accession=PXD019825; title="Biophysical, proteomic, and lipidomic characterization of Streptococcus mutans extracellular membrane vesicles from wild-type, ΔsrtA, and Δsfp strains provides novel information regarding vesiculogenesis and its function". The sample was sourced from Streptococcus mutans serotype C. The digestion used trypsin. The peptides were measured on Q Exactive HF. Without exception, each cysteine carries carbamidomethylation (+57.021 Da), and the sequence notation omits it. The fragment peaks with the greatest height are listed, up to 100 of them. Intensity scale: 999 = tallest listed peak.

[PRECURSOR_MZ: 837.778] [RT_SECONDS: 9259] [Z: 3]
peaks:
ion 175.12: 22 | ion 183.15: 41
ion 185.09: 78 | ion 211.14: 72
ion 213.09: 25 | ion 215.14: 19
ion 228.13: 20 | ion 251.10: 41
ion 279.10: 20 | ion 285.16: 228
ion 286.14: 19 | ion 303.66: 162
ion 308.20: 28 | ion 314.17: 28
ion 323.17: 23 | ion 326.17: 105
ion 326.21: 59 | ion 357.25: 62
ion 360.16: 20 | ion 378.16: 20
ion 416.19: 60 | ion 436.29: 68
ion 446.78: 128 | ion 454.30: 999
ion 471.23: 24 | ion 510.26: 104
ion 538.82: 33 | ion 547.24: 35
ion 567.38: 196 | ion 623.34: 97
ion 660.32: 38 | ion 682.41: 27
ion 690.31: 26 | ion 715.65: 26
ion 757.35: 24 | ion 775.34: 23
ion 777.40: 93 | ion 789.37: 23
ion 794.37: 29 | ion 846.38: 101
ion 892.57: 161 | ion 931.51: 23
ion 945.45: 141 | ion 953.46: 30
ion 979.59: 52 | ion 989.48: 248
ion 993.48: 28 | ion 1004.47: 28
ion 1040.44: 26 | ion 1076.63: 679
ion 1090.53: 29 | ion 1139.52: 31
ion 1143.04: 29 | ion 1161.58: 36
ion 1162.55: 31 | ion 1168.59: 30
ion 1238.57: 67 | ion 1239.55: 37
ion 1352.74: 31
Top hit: GVQMMLDAVVDYLPSPLDIPPIK
Confidence: high, 99%
Molecular formula: C115H187N25O33S2
Calculated mass: 2510.3165 Da
Intensity explained: 70%
Bond coverage: 13 of 22
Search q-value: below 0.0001
Protein: Elongation factor G (fusA, Q8DVV4)
Protein positions: 266-288
Order not fixed by the main ion series: G1-Q3, V10-L13, P14-S15, P16-L17, P21-K23
Labelled peaks:
internal LP-CO 183.15
internal PS 185.09
internal LP 211.14
internal VQ 228.13
internal DY-CO 251.10
internal DY 279.10
b3 285.16
internal DAV 286.14
internal IPP 308.20
internal VVD 314.17
internal PLD 326.17
y3 357.25
internal MLD 360.16
internal VDY 378.16
b4 416.19
y4-H2O 436.29
y8^2 446.78
y4 454.30
internal PSPLD 510.26
y10^2 538.82
b5 547.24
y5 567.38
internal PSPLDI 623.34
b6 660.32
y6 682.41
b7 775.34
b8 846.38
b9 945.45
y10 1076.63